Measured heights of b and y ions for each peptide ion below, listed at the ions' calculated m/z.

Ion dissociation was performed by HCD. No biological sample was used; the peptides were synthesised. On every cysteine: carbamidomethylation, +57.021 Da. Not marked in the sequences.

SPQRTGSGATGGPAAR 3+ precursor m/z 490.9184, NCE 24
175.119 2 (y_1)
185.092 8 (b_2)
207.627 19 (y_4^2)
236.137 10 (y_5^2)
264.648 3 (y_6^2)
285.653 2 (b_5^2)
315.172 37 (y_7^2)
317.193 3 (y_3)
350.690 4 (y_8^2)
357.680 6 (b_7^2)
386.191 12 (b_8^2)
414.246 31 (y_4)
421.709 39 (b_9^2)
422.717 3 (y_10^2)
469.252 4 (b_4)
471.267 37 (y_5)
472.233 38 (b_10^2)
500.744 9 (b_11^2)
501.752 3 (y_12^2)
528.289 100 (y_6)
579.802 11 (y_13^2)
627.321 5 (b_6)
629.337 49 (y_7)
643.832 31 (y_14^2)
692.358 4 (y_15^2)
700.374 4 (y_8)
714.353 7 (b_7)
757.395 4 (y_9)
771.374 10 (b_8)
842.411 35 (b_9)
844.427 4 (y_10)
943.459 6 (b_10)
1000.481 3 (b_11)

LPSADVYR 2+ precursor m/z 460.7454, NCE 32
175.119 6 (y_1)
211.144 7 (b_2)
338.182 5 (y_2)
404.203 82 (y_7^2)
437.251 22 (y_3)
552.278 16 (y_4)
623.315 33 (y_5)
710.347 100 (y_6)
807.400 99 (y_7)

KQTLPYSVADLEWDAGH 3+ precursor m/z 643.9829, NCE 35
156.077 100 (y_1)
213.098 53 (y_2)
257.161 7 (b_2)
284.135 51 (y_3)
284.676 5 (b_5^2)
358.208 4 (b_3)
399.162 51 (y_4)
409.724 6 (b_7^2)
471.293 58 (b_4)
568.345 9 (b_5)
585.242 70 (y_5)
714.284 39 (y_6)
731.409 21 (b_6)
818.441 48 (b_7)
827.368 20 (y_7)
917.509 18 (b_8)
942.395 30 (y_8)
988.546 2 (b_9)
1013.432 21 (y_9)
1103.573 22 (b_10)
1112.501 2 (y_10)

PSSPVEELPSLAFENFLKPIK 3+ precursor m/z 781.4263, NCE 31
147.113 22 (y_1)
185.092 55 (b_2)
260.197 10 (y_2)
272.124 46 (b_3)
357.250 80 (y_3)
468.245 17 (b_5)
485.345 25 (y_4)
494.795 6 (y_8^2)
597.288 20 (b_6)
598.429 14 (y_5)
603.848 15 (y_10^2)
660.390 6 (y_11^2)
726.330 36 (b_7)
745.497 8 (y_6)
752.432 100 (y_13^2)
808.974 28 (y_14^2)
839.415 50 (b_8)
859.540 29 (y_7)
873.495 24 (y_15^2)
938.017 48 (y_16^2)
987.551 18 (y_17^2)
988.583 36 (y_8)
993.515 8 (b_18^2)
1023.499 22 (b_10)
1036.077 75 (y_18^2)
1079.593 34 (y_19^2)
1123.109 18 (y_20^2)
1135.651 46 (y_9)
1206.688 39 (y_10)
1406.804 7 (y_12)
1503.857 62 (y_13)

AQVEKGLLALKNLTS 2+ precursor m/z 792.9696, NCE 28
200.103 100 (b_2)
207.098 14 (y_2)
299.171 42 (b_3)
320.182 3 (y_3)
420.253 1 (b_8^2)
428.214 29 (b_4)
434.225 8 (y_4)
455.771 4 (b_9^2)
556.309 9 (b_5)
562.320 44 (y_5)
576.361 8 (b_11^2)
579.366 11 (y_11^2)
613.330 12 (b_6)
633.382 67 (b_12^2)
643.888 7 (y_12^2)
675.404 28 (y_6)
689.924 84 (b_13^2)
693.422 23 (y_13^2)
726.414 38 (b_7)
740.448 55 (b_14^2)
746.441 29 (y_7)
757.451 5 (y_14^2)
839.499 39 (b_8)
859.525 17 (y_8)
910.536 40 (b_9)
972.609 4 (y_9)
1023.620 56 (b_10)
1029.630 31 (y_10)
1151.715 18 (b_11)
1157.725 16 (y_11)
1265.758 3 (b_12)
1286.768 13 (y_12)
1378.842 4 (b_13)
1385.836 9 (y_13)

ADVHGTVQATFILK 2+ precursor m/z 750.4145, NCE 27
147.113 27 (y_1)
260.197 25 (y_2)
373.281 9 (y_3)
423.199 32 (b_4)
480.220 9 (b_5)
520.349 6 (y_4)
581.268 9 (b_6)
607.848 99 (y_11^2)
620.820 8 (b_12^2)
657.382 100 (y_12^2)
680.336 10 (b_7)
808.395 8 (b_8)
820.493 11 (y_7)
879.432 7 (b_9)
919.561 12 (y_8)
980.480 10 (b_10)
1020.609 16 (y_9)
1077.630 78 (y_10)
1127.548 19 (b_11)
1214.689 9 (y_11)
1240.632 23 (b_12)
1353.716 16 (b_13)

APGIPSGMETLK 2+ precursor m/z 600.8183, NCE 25
147.113 1 (y_1)
169.097 4 (b_2)
226.119 10 (b_3)
260.197 1 (y_2)
339.203 42 (b_4)
361.245 1 (y_3)
431.721 7 (y_8^2)
436.255 1 (b_5)
488.263 1 (y_9^2)
490.287 1 (y_4)
523.287 1 (b_6)
565.300 15 (y_11^2)
621.328 1 (y_5)
678.349 1 (y_6)
765.381 2 (y_7)
840.392 1 (b_9)
862.434 100 (y_8)
941.440 1 (b_10)
975.518 1 (y_9)
1032.539 6 (y_10)
1054.524 1 (b_11)
1129.592 1 (y_11)

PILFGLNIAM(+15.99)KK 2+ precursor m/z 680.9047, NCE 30
147.113 12 (y_1)
211.144 100 (b_2)
275.208 8 (y_2)
324.228 53 (b_3)
422.243 8 (y_3)
445.760 6 (y_8^2)
471.297 11 (b_4)
493.280 13 (y_4)
519.294 11 (y_9^2)
528.318 5 (b_5)
575.836 48 (y_10^2)
606.364 6 (y_5)
632.378 12 (y_11^2)
641.402 2 (b_6)
720.407 16 (y_6)
755.445 3 (b_7)
833.491 10 (y_7)
868.529 5 (b_8)
890.513 54 (y_8)
1037.581 71 (y_9)
1150.665 61 (y_10)
1263.749 5 (y_11)

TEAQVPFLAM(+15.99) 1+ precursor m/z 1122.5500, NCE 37
166.053 58 (y_1)
231.098 100 (b_2)
237.090 64 (y_2)
302.135 48 (b_3)
350.174 30 (y_3)
430.193 33 (b_4)
497.243 9 (y_4)
529.262 8 (b_5)
594.296 42 (y_5)
693.364 2 (y_6)

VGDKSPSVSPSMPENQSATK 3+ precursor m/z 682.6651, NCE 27
147.113 3 (y_1)
157.097 5 (b_2)
272.124 4 (b_3)
429.222 8 (b_9^2)
437.717 52 (y_8^2)
477.748 6 (b_10^2)
487.251 4 (b_5)
503.237 11 (y_9^2)
521.264 14 (b_11^2)
586.784 5 (b_12^2)
595.280 35 (y_11^2)
638.796 8 (y_12^2)
648.331 8 (y_6)
671.336 8 (b_7)
770.404 21 (b_8)
777.374 6 (y_7)
857.436 34 (b_9)
874.427 100 (y_8)
1005.467 9 (y_9)
1041.521 12 (b_11)
1092.499 8 (y_10)
1172.562 11 (b_12)
1189.552 8 (y_11)

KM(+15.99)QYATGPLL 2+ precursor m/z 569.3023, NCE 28
132.102 13 (y_1)
245.186 4 (y_2)
276.138 4 (b_2)
319.652 1 (b_5^2)
342.239 30 (y_3)
370.176 2 (b_6^2)
398.687 12 (b_7^2)
399.260 15 (y_4)
404.196 3 (b_3)
447.213 26 (b_8^2)
500.308 9 (y_5)
503.755 7 (b_9^2)
567.260 6 (b_4)
571.345 4 (y_6)
638.297 15 (b_5)
734.408 1 (y_7)
739.344 16 (b_6)
796.366 100 (b_7)
893.419 1 (b_8)
1006.503 25 (b_9)